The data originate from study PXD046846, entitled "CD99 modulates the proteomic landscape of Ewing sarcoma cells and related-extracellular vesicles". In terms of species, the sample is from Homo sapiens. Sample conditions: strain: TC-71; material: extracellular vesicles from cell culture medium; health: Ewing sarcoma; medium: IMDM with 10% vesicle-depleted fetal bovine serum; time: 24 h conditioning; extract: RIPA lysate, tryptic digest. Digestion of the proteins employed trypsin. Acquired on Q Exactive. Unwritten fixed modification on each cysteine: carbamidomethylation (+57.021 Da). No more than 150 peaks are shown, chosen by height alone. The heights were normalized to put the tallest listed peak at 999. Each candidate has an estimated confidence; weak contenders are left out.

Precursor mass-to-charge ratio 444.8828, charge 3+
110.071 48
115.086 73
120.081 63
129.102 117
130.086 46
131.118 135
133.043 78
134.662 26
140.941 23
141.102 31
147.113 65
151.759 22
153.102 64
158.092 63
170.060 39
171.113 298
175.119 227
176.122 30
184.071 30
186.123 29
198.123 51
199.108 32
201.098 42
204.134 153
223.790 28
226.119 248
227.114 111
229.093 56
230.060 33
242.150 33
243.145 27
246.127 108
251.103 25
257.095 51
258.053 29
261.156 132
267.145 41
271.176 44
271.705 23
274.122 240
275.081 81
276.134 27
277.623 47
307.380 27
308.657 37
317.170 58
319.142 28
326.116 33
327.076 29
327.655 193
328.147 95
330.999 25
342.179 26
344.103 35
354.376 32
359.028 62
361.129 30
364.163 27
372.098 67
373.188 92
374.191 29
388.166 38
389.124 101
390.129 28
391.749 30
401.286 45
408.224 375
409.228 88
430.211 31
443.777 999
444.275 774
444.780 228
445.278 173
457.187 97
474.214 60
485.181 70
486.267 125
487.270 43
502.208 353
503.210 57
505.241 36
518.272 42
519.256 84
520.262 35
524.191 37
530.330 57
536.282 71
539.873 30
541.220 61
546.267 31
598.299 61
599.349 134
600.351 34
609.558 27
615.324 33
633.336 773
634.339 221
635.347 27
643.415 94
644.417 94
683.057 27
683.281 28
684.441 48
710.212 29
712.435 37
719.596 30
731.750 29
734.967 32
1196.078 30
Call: LCNNPTPQFGGK - confident, 99%
Calculated monoisotopic mass: 1331.6292 Da
Error: -2.0 ppm
Bond coverage: 9 of 11
Protein match: Thrombospondin-1 (THBS1, P07996)
Protein positions: 518-529
Protein's organism: Homo sapiens
Precursor neutral mass: 1331.627 Da
Order not shown by the fragments: L1-C2, P5-T6
Marked peaks: y6 = 633.34, y4 = 408.22, b4 = 502.21, b2 = 274.12, y6 isotope = 634.34, y2 = 204.13, y3 = 261.16, y1-H2O = 129.10, a2 = 246.13, CNN internal = 389.12, PQF internal = 373.19, y4 isotope = 409.23, y5-NH3 = 519.26, Imm-C(cam) = 133.04, y5 = 536.28, b4-NH3 = 485.18, y1 = 147.11, Imm-F = 120.08, a4 = 474.21, y6^2 = 317.17, b4 isotope = 503.21, y1-NH3 = 130.09, b3 = 388.17, y6-NH3^2 = 308.66, y5-NH3 isotope = 520.26, PQFG internal = 430.21, PQF internal isotope = 374.19, y2-H2O = 186.12, CNN internal isotope = 390.13, b6-NH3 = 683.28, y6 2nd isotope = 635.35, y3-H2O = 243.15